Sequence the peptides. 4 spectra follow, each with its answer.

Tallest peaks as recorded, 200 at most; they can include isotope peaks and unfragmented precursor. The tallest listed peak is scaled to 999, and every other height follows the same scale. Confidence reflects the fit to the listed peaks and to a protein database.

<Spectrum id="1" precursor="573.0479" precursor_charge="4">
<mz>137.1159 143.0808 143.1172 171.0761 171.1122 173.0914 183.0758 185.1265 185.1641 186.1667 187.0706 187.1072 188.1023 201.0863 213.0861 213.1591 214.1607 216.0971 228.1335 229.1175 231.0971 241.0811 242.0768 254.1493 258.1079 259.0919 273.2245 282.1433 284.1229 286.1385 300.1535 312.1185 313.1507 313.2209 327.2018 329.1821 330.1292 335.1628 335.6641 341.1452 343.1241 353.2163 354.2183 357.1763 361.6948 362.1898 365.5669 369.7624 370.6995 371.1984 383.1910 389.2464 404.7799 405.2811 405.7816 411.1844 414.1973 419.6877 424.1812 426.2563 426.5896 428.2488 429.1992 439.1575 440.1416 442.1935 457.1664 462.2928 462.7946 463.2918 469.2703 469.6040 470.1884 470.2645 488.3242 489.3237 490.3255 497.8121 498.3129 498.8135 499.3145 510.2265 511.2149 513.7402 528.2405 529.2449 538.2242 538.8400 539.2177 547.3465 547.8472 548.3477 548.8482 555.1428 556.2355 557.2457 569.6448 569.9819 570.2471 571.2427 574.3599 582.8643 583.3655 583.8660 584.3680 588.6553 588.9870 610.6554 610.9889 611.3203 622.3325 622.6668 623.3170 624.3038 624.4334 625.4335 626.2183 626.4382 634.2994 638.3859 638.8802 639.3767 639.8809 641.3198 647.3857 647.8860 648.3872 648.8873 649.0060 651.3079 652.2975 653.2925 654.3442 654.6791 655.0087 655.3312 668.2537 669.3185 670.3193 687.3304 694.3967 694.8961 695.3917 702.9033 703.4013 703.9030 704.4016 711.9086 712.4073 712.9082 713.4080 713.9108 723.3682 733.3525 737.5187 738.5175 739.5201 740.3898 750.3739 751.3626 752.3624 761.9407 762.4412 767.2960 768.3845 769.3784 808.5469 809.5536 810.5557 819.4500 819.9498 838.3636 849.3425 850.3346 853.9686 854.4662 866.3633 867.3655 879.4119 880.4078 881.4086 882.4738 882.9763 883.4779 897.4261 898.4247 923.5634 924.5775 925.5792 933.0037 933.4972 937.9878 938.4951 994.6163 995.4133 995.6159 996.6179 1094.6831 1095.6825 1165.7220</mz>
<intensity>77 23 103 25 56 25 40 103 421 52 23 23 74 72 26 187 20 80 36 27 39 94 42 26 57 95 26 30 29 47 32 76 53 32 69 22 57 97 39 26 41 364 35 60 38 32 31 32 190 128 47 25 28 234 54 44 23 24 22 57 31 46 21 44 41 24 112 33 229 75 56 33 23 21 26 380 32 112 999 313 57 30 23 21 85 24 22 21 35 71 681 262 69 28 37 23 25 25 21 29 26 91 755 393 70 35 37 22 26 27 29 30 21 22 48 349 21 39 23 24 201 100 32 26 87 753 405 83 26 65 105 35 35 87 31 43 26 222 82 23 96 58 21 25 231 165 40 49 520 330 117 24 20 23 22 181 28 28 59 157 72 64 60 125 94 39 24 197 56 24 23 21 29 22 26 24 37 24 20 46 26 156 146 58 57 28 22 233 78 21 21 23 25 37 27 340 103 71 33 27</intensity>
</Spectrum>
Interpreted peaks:
ion	m/z
y1 +R[Label:13C(6)15N(4)]	185.1265
y3 +PA	353.2163
y4 +K[Label:13C(6)15N(2)]	489.3237
y5 +K[Label:13C(6)15N(2)]	625.4335
y5^2	313.2209
y6 +L	738.5175
y6^2	369.7624
y7 +A	809.5536
y7^2	405.2811
y8 +D	924.5775
y8^2	462.7946
y9 +A	995.6159
y9^2	498.3129
y10 +V	1094.6831
y10^2	547.8472
y10^3	365.5669
y11 +A	1165.7220
y11^2	583.3655
y11^3	389.2464
y12^2 +E	647.8860
y13^2 +E	712.4073
y14^2 +V	761.9407
y15^2 +D	819.4500
b2 +VL	213.1591
b3 +N	327.2018
b4 +T	428.2488
b7 +GS[Phospho]D	767.2960
b8 +V	866.3633
b9 +E	995.4133
y10-H2O^2	538.8400
y12-H2O^2	638.8802
y13-H2O^2	703.4013
y16-H3PO4^2	853.9686
y17-H3PO4^2	882.4738
y18-H3PO4^2	933.0037
b7-H3PO4	669.3185
b8-H3PO4	768.3845
b8-NH3	849.3425
b9-H3PO4	897.4261
a2	185.1641
a8	838.3636
int AV-CO	143.1172
int AV	171.1122
int EA-CO	173.0914
int EA-H2O	183.0758
int AD	187.0706
int NT-CO	188.1023
int EA	201.0863
int NT	216.0971
int LN	228.1335
int VE	229.1175
int EE-CO	231.0971
int EE-H2O	241.0811
int ADA	258.1079
int EE	259.0919
int K[Label:13C(6)15N(2)]K[Label:13C(6)15N(2)]	273.2245
int EAV-H2O	282.1433
int VAD	286.1385
int EAV	300.1535
int EEA-H2O	312.1185
int LNT	329.1821
int EEA	330.1292
int AVAD	357.1763
int VEEA	429.1992
a2+i	186.1667
b2+i	214.1607
y3+i	354.2183
y7^2+i	405.7816
y8^2+i	463.2918
y4+i	490.3255
y9^2+i	498.8135
y9^2+2i	499.3145
y10^2+i	548.3477
y10^2+2i	548.8482
y11^2+i	583.8660
y11^2+2i	584.3680
y5+i	626.4382
y12-H2O^2+i	639.3767
y12-H2O^2+2i	639.8809
y12^2+i	648.3872
y12^2+2i	648.8873
b7-H3PO4+i	670.3193
y13-H2O^2+i	703.9030
y13-H2O^2+2i	704.4016
y13^2+i	712.9082
y13^2+2i	713.4080
y13^2+3i	713.9108
y6+i	739.5201
y14^2+i	762.4412
b8-H3PO4+i	769.3784
y7+i	810.5557
y15^2+i	819.9498
b8-NH3+i	850.3346
y16-H3PO4^2+i	854.4662
b8+i	867.3655
y17-H3PO4^2+i	882.9763
y17-H3PO4^2+2i	883.4779
b9-H3PO4+i	898.4247
y8+i	925.5792
y18-H3PO4^2+i	933.4972
y9+i	996.6179
y10+i	1095.6825
Interpretation: VLNTGS[Phospho]DVEEAVADALK[Label:13C(6)15N(2)]K[Label:13C(6)15N(2)]PAR[Label:13C(6)15N(4)]
Confidence in the match: 98%
Mods: phosphorylation on S6, a heavy SILAC label on K17, a heavy SILAC label on K18 and a heavy SILAC label on R21
Share of listed intensity explained: 76%
Order not shown by the fragments: V1-L2, G5-S6, P19-A20

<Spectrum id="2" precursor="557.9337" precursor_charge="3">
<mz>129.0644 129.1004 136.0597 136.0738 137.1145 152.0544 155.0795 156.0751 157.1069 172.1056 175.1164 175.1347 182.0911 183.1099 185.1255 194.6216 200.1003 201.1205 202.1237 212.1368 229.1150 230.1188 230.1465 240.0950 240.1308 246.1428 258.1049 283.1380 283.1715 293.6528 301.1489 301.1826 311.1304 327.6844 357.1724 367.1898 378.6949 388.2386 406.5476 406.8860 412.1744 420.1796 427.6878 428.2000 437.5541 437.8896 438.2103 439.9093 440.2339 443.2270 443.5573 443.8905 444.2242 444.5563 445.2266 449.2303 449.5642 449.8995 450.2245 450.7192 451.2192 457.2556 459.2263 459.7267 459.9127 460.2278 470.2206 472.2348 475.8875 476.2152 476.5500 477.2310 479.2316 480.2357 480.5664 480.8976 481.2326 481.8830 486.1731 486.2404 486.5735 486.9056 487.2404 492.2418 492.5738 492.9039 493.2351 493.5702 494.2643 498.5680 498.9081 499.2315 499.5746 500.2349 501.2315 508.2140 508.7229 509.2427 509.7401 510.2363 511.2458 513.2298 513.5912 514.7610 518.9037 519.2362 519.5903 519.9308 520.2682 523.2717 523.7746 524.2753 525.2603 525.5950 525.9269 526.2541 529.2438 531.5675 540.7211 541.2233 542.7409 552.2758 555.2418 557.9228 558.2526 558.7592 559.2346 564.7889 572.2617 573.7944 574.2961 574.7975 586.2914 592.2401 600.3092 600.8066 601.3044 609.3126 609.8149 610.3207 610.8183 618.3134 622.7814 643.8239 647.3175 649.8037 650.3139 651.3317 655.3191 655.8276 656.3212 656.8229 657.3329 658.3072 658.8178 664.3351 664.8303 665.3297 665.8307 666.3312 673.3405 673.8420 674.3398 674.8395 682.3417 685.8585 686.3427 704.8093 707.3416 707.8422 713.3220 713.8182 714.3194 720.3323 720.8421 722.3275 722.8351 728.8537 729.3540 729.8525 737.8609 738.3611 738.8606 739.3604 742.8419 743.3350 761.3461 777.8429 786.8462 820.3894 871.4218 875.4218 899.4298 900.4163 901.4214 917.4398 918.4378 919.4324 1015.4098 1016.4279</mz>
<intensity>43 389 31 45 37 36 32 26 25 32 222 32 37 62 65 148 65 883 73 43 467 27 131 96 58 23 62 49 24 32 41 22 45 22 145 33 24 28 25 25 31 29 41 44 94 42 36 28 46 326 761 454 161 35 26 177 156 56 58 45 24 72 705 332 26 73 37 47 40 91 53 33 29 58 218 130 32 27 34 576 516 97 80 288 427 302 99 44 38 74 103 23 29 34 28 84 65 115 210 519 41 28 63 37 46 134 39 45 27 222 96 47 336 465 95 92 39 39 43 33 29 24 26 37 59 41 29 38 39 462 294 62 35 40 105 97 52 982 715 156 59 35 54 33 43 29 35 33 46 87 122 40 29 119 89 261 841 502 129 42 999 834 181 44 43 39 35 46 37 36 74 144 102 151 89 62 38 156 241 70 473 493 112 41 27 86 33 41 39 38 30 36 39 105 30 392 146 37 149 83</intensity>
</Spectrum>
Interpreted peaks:
ion	m/z
y1 +R	175.1164
y3 +GR	388.2386
y3^2	194.6216
y4 +S[Phospho]	555.2418
y8	1015.4098
y8^2	508.2140
y9^2 +K	572.2617
y10^2 +T	622.7814
y11^2 +A	658.3072
y12^2 +Q	722.3275
y12^3	481.8830
y13^2 +E	786.8462
b2 +VE	229.1150
b3 +Q	357.1724
b4 +A	428.2000
b5 +T	529.2438
b6 +K	657.3329
y1-H2O	157.1069
y4-H3PO4	457.2556
y5-H3PO4	586.2914
y5-H3PO4^2	293.6528
y6-H3PO4^2	367.1898
y7-H3PO4	820.3894
y8-H3PO4	917.4398
y8-H3PO4^2	459.2263
y9-H3PO4^2	523.2717
y10-H3PO4^2	573.7944
y11-H3PO4^2	609.3126
y12-H3PO4^2	673.3405
y12-H2O^2	713.3220
y12-NH3^2	713.8182
y13-H3PO4^2	737.8609
y13-H2O^2	777.8429
b5-H2O	511.2458
b9-NH3^2	486.2404
a2	201.1205
parent-H3PO4^3	525.2603
parent^3	557.9228
int QA-CO	172.1056
int QA	200.1003
int TK-H2O	212.1368
int TK	230.1465
int EQ-H2O	240.0950
int EQ	258.1049
int QAT-H2O	283.1380
int ATK-H2O	283.1715
int QAT	301.1489
int ATK	301.1826
a2+i	202.1237
b2+i	230.1188
y8-H3PO4^2+i	459.7267
y8-H3PO4^2+2i	460.2278
y8^2+i	508.7229
y9-H3PO4^2+i	523.7746
y9-H3PO4^2+2i	524.2753
parent-H3PO4^3+i	525.5950
parent-H3PO4^3+2i	525.9269
parent-H3PO4^3+3i	526.2541
parent^3+i	558.2526
y10-H3PO4^2+i	574.2961
y10-H3PO4^2+2i	574.7975
y11-H3PO4^2+i	609.8149
y11-H3PO4^2+2i	610.3207
y11-H3PO4^2+3i	610.8183
y11^2+i	658.8178
y12-H3PO4^2+i	673.8420
y12-H3PO4^2+2i	674.3398
y12-H3PO4^2+3i	674.8395
y12-NH3^2+i	714.3194
y12^2+i	722.8351
y13-H3PO4^2+i	738.3611
y13-H3PO4^2+2i	738.8606
y13-H3PO4^2+3i	739.3604
y8-H3PO4+i	918.4378
y8-H3PO4+2i	919.4324
y8+i	1016.4279
Interpretation: VEQATKPSFES[Phospho]GRR
Confidence in the match: 90%
Competing matches: VEQATKPS[Phospho]FESGRR, 10%
Mods: phosphorylation on S11
Share of listed intensity explained: 53%
Order not shown by the fragments: P7-E10, G12-R13

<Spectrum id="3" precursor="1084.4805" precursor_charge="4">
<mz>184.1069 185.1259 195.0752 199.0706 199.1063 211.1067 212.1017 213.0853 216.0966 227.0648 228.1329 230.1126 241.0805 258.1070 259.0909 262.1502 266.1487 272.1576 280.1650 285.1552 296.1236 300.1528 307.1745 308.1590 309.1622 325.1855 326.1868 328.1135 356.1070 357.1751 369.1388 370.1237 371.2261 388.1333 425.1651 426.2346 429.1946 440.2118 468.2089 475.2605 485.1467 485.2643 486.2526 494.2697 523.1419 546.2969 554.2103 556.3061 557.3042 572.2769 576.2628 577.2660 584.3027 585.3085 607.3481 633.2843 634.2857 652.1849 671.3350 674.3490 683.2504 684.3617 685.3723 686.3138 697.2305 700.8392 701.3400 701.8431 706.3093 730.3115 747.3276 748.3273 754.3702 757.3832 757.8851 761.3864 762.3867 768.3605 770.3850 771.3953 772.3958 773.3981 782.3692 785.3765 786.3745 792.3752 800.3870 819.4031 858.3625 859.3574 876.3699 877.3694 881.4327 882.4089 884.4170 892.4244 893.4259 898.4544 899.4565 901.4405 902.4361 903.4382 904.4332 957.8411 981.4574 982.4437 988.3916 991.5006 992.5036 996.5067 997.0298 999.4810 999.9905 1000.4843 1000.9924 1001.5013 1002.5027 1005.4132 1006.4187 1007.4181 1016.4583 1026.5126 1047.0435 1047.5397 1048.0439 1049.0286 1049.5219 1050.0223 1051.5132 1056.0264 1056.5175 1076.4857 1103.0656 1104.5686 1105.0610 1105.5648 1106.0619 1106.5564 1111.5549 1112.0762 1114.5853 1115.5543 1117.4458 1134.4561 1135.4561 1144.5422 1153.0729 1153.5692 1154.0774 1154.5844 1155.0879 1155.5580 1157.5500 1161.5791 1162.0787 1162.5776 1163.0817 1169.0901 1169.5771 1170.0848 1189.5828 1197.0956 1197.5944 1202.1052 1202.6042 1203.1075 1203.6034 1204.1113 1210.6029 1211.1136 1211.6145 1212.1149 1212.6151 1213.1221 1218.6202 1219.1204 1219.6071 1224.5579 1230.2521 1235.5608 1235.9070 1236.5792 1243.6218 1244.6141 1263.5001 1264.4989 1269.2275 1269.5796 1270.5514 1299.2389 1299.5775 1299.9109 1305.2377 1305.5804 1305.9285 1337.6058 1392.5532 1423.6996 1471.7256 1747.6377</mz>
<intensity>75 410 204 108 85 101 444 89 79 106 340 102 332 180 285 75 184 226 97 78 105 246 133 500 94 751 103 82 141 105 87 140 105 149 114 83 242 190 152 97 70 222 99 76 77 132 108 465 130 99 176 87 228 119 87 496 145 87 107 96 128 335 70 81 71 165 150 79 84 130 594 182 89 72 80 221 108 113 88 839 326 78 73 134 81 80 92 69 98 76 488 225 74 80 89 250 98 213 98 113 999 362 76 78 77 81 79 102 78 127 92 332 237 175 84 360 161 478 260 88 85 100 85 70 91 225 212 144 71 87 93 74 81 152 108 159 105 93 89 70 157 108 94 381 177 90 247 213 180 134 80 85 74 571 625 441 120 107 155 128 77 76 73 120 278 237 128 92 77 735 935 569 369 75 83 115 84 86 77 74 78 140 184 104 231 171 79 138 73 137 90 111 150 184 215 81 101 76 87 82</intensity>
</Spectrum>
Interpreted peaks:
ion	m/z
y1 +R[Label:13C(6)15N(4)]	185.1259
y2 +D	300.1528
y3 +E	429.1946
y4 +F	576.2628
y5 +G	633.2843
y6 +N	747.3276
y7 +E	876.3699
y8 +E	1005.4132
y9 +E	1134.4561
y10 +E	1263.5001
y11 +E	1392.5532
y15^2	957.8411
y32^3	1305.2377
b2 +NP	212.1017
b3 +L	325.1855
b8	901.4405
b12^2	700.8392
b13^2 +L	757.3832
b17^3	674.3490
b20^2 +GED	1161.5791
b21^2 +V	1211.1136
y6-NH3	730.3115
y7-H2O	858.3625
y8-NH3	988.3916
b2-NH3	195.0752
b3-H2O	307.1745
b3-NH3	308.1590
b8-NH3	884.4170
b20-NH3^2	1153.0729
b21-H2O^2	1202.1052
b21-NH3^2	1202.6042
a2	184.1069
int NI	228.1329
int QE-CO	230.1126
int EE-H2O	241.0805
int QE	258.1070
int EE	259.0909
int EEE-H2O	370.1237
int EEE	388.1333
int PNID	440.2118
int DR[Label:13C(6)15N(4)]GE	468.2089
int PS[Phospho]EE	523.1419
int PNIDH	577.2660
int PS[Phospho]EEE	652.1849
int PNIDHE	706.3093
b3-NH3+i	309.1622
b3+i	326.1868
y5+i	634.2857
b12^2+i	701.3400
b12^2+2i	701.8431
y6+i	748.3273
b13^2+i	757.8851
y7-H2O+i	859.3574
y7+i	877.3694
y8+i	1006.4187
y8+2i	1007.4181
y9+i	1135.4561
b20-NH3^2+i	1153.5692
b20-NH3^2+2i	1154.0774
b20-NH3^2+3i	1154.5844
b20^2+i	1162.0787
b20^2+2i	1162.5776
b20^2+3i	1163.0817
b21-NH3^2+i	1203.1075
b21-NH3^2+2i	1203.6034
b21-NH3^2+3i	1204.1113
b21^2+i	1211.6145
b21^2+2i	1212.1149
b21^2+3i	1212.6151
y10+i	1264.4989
y32^3+i	1305.5804
y32^3+2i	1305.9285
Interpretation: NPLPNIDHELQELLIDR[Label:13C(6)15N(4)]GEDVPS[Phospho]EEEEEEENGFEDR[Label:13C(6)15N(4)]
Confidence in the match: 99%
Mods: a heavy SILAC label on R17, phosphorylation on S23 and a heavy SILAC label on R36
Share of listed intensity explained: 51%
Order not shown by the fragments: N1-P2, N5-H8, E9-E12, L14-R17, G18-D20, P22-E25

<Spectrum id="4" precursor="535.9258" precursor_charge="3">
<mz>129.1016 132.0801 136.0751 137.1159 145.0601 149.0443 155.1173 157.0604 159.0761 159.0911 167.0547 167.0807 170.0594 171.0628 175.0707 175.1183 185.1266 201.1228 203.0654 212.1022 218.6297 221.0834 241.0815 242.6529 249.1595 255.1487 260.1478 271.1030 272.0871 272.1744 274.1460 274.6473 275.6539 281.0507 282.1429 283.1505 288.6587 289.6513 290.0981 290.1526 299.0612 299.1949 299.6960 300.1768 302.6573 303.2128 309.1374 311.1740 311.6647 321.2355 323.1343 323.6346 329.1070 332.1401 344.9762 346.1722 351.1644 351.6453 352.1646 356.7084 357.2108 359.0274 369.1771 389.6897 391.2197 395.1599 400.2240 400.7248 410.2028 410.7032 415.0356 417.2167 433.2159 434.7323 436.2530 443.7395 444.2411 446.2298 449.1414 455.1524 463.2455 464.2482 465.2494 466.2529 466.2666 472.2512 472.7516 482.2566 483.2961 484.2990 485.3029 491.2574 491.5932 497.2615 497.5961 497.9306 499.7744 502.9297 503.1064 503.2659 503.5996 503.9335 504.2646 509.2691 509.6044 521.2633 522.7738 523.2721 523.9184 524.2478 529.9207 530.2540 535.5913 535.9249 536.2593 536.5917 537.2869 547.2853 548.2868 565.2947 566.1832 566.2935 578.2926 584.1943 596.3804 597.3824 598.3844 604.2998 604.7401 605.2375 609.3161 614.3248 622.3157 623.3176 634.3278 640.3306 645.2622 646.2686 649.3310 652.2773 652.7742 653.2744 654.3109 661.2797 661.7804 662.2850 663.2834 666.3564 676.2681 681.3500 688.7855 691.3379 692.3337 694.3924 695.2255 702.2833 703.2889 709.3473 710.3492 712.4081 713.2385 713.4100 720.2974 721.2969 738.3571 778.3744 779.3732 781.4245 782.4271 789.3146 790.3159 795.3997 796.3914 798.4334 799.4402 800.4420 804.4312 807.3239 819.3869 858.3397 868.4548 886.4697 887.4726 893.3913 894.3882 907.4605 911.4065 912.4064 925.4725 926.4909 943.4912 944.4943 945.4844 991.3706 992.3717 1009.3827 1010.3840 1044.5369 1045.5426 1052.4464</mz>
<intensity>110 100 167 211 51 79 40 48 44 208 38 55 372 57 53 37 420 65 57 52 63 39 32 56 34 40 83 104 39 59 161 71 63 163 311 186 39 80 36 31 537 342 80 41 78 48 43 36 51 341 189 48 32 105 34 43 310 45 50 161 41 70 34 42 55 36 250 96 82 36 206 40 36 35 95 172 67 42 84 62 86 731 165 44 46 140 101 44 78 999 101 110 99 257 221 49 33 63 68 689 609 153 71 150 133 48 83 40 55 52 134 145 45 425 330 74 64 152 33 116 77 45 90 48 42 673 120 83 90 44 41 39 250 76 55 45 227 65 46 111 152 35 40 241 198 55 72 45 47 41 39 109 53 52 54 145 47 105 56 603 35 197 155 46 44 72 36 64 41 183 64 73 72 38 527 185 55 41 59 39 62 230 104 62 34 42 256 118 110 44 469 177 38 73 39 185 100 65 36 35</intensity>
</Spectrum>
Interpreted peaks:
ion	m/z
y1 +R[Label:13C(6)15N(4)]	185.1266
y2 +K[Label:13C(6)15N(2)]	321.2355
y3 +Y	484.2990
y3^2	242.6529
y4 +L	597.3824
y4^2	299.1949
y5 +D	712.4081
y5^2	356.7084
y6 +S	799.4402
y6^2	400.2240
y7 +S	886.4697
y7^2	443.7395
y8 +G	943.4912
y8^2	472.2512
y9 +T	1044.5369
y9^2	522.7738
b2 +R[Label:13C(6)15N(4)]D	282.1429
b3 +S[Phospho]	449.1414
b5^2 +LT	332.1401
b6 +G	720.2974
b7 +S	807.3239
b9 +SD	1009.3827
y5-H2O	694.3924
y6-H2O	781.4245
y6-H2O^2	391.2197
y7-H2O	868.4548
y7-H2O^2	434.7323
y8-H2O^2	463.2455
b3-H3PO4	351.1644
b4-H3PO4	464.2482
b5-H3PO4	565.2947
b5-H2O	645.2622
b5-H3PO4^2	283.1505
b5-H2O^2	323.1343
b6-H3PO4	622.3157
b6-H2O	702.2833
b6-H3PO4^2	311.6647
b6-H2O^2	351.6453
b7-H3PO4	709.3473
b7-H2O	789.3146
b7-H2O^2	395.1599
b9-H3PO4	911.4065
b9-H2O	991.3706
parent-H3PO4^3	503.2659
parent-H2O^3	529.9207
parent-NH3^3	530.2540
parent^3	535.9249
int GS	145.0601
int SS-H2O	157.0604
int TG	159.0761
int SS	175.0707
int SD	203.0654
int SSD-H2O	272.0871
int SSD	290.0981
int YK[Label:13C(6)15N(2)]	300.1768
imm. Y	136.0751
y4^2+i	299.6960
b5-H2O^2+i	323.6346
b3-H3PO4+i	352.1646
y5^2+i	357.2108
y6^2+i	400.7248
y7^2+i	444.2411
b4-H3PO4+i	465.2494
b4-H3PO4+2i	466.2529
y8^2+i	472.7516
y3+i	485.3029
parent-H3PO4^3+i	503.5996
parent-H3PO4^3+2i	503.9335
parent-H3PO4^3+3i	504.2646
y9^2+i	523.2721
parent^3+i	536.2593
parent^3+2i	536.5917
b5-H3PO4+i	566.2935
y4+i	598.3844
b6-H3PO4+i	623.3176
b5-H2O+i	646.2686
b6-H2O+i	703.2889
b7-H3PO4+i	710.3492
y5+i	713.4100
b6+i	721.2969
y6-H2O+i	782.4271
b7-H2O+i	790.3159
y6+i	800.4420
y7+i	887.4726
b9-H3PO4+i	912.4064
y8+i	944.4943
y8+2i	945.4844
b9-H2O+i	992.3717
b9+i	1010.3840
y9+i	1045.5426
Interpretation: R[Label:13C(6)15N(4)]DS[Phospho]LTGSSDLYK[Label:13C(6)15N(2)]R[Label:13C(6)15N(4)]
Confidence in the match: 99%
Mods: a heavy SILAC label on R1, phosphorylation on S3, a heavy SILAC label on K12 and a heavy SILAC label on R13
Share of listed intensity explained: 64%
Order not shown by the fragments: R1-D2

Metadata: The sample derives from Homo sapiens. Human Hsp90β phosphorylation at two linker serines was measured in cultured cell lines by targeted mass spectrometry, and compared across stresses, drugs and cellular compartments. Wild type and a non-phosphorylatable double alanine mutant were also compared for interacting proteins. Spectra from Orbitrap Fusion.